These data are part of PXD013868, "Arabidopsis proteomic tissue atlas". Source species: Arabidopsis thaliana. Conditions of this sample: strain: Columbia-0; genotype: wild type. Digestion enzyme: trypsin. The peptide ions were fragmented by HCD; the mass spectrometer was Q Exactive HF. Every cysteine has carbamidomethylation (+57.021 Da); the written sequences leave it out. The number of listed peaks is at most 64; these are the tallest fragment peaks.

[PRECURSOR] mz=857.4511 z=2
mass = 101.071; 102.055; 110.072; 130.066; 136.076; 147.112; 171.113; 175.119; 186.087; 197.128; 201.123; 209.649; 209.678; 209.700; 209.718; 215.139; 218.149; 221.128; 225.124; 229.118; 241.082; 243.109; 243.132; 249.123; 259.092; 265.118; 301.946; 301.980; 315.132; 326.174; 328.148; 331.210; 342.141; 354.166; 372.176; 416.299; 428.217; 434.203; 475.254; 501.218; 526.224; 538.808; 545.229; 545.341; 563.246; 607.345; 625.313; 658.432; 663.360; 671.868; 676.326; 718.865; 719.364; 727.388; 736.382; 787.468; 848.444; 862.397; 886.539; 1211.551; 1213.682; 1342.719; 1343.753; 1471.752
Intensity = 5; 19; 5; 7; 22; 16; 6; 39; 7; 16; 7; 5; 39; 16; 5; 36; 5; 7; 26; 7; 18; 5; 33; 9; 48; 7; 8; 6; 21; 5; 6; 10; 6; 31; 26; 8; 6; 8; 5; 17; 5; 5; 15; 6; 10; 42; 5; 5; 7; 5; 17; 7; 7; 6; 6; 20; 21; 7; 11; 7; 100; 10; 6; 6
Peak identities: y1 +R = 175.119; y3 +LK = 416.299; y4 +E = 545.341; y5 +I = 658.432; y6 +E = 787.468; y7 +V = 886.539; y10 +PTE = 1213.682; y10++ = 607.345; y11 +E = 1342.719; y11++ = 671.868; y12 +E = 1471.752; y12++ = 736.382; b2 +EL = 243.132; b3 +E = 372.176; b4 +E = 501.218; y11-NH3++ = 663.360; y12-H2O++ = 727.388; b2-H2O = 225.124; b3-H2O = 354.166; a1 = 102.055; a2 = 215.139; parent-H2O++ = 848.444; EV-CO internal = 201.123; EV internal = 229.118; EE-H2O internal = 241.082; EE internal = 259.092; EPT internal = 328.148
Call: ELEEPTEVEIELKR
ID confidence: 99%
Other contenders: -
Modified residues: none; Formula: C74H124N18O28; Cleavages seen: 9 of 13; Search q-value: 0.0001; Measured neutral mass: 1712.888 Da; Order not shown by the fragments: E1-L2, P5-E7, L12-K13